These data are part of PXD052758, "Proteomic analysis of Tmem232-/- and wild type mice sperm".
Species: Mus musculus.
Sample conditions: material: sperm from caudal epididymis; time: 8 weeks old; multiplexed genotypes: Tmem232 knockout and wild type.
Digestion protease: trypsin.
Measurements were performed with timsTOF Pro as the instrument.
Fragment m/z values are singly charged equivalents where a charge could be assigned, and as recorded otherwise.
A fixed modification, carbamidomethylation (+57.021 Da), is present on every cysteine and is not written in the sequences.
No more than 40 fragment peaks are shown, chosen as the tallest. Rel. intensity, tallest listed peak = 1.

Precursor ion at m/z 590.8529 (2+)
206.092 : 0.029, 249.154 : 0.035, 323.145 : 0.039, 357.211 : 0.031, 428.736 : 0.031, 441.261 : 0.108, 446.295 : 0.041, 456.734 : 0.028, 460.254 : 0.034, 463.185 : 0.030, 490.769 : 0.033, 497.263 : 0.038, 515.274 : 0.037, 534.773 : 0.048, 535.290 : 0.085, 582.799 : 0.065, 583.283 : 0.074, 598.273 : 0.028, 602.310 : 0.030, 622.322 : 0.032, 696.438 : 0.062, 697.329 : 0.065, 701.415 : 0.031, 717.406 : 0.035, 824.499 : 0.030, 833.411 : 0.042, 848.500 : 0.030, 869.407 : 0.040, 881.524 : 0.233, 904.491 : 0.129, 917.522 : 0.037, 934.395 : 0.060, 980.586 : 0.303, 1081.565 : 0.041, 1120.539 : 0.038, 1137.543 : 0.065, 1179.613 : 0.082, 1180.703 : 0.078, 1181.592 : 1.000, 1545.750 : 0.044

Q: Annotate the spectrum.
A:
323.145 → internal GQH
357.211 → b4
441.261 → y8²⁺
446.295 → y4
622.322 → b6
696.438 → y6
717.406 → b7-H2O
824.499 → y7
848.500 → b8
881.524 → y8
917.522 → b9-H2O
980.586 → y9
1180.703 → parent

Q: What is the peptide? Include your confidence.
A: SLVGQHILSVK
Estimated confidence: firm, 99%

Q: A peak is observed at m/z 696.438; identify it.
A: The identity of the m/z 696.438 peak is y6: the last 6 residues (HILSVK), charge 1+.

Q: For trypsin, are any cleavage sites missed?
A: No.

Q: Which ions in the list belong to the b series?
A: b4, b6 and b8.